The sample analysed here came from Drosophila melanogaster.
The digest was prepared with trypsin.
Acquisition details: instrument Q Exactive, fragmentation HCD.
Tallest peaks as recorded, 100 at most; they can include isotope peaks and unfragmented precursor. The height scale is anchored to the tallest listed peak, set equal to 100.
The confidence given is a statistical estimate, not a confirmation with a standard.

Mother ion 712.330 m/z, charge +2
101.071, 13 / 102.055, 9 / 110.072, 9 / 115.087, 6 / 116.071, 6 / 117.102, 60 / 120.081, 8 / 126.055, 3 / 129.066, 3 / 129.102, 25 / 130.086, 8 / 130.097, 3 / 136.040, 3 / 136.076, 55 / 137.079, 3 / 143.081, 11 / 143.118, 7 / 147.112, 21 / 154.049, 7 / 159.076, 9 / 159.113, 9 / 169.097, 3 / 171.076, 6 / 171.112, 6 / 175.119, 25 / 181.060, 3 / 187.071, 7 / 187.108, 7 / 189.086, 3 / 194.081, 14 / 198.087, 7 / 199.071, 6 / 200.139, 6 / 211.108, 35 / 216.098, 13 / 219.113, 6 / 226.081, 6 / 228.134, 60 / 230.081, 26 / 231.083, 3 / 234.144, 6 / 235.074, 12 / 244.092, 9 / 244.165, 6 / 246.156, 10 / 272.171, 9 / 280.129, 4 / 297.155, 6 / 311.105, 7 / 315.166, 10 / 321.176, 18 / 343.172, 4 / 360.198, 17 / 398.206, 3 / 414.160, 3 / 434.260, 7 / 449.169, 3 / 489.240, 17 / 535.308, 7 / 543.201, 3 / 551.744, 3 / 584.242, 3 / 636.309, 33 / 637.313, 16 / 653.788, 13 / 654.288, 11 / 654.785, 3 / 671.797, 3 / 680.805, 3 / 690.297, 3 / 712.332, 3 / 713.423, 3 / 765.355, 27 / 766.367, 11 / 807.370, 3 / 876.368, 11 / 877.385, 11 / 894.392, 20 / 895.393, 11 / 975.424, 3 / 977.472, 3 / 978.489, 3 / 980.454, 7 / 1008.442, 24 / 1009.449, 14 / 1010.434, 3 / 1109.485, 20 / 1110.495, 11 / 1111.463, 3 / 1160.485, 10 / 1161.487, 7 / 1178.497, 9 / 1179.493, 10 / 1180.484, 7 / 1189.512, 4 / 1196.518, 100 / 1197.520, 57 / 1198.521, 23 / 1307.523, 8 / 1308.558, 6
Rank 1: VQSTNEEFENAR (90%)
Mods: none; Molecular formula: C58H90N18O24; Share of listed intensity explained: 57%; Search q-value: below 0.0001; From protein: Structural maintenance of chromosomes protein (SMC1, Q9VCD8); Organism: Drosophila melanogaster
Fragment annotation: 175.119 -> y1, 246.156 -> y2, 360.198 -> y3, 489.240 -> y4, 636.309 -> y5, 765.355 -> y6, 894.392 -> y7, 1008.442 -> y8, 1109.485 -> y9, 1196.518 -> y10, 228.134 -> b2, 315.166 -> b3, 1178.497 -> b10, 343.172 -> y3-NH3, 1179.493 -> y10-NH3, 653.788 -> y11-H2O(2+), 211.108 -> b2-NH3, 297.155 -> b3-H2O, 398.206 -> b4-H2O, 1160.485 -> b10-H2O, 200.139 -> a2, 171.076 -> internal ST-H2O, 189.086 -> internal ST, 198.087 -> internal QS-H2O, 216.098 -> internal QS, 226.081 -> internal NE-H2O, 244.092 -> internal NE, 101.071 -> immonium Q, 102.055 -> immonium E, 120.081 -> immonium F, 637.313 -> y5+i, 654.288 -> y11-H2O(2+)+i, 654.785 -> y11-H2O(2+)+2i, 895.393 -> y7+i, 1009.449 -> y8+i, 1110.495 -> y9+i, 1161.487 -> b10-H2O+i, 1197.520 -> y10+i, 1198.521 -> y10+2i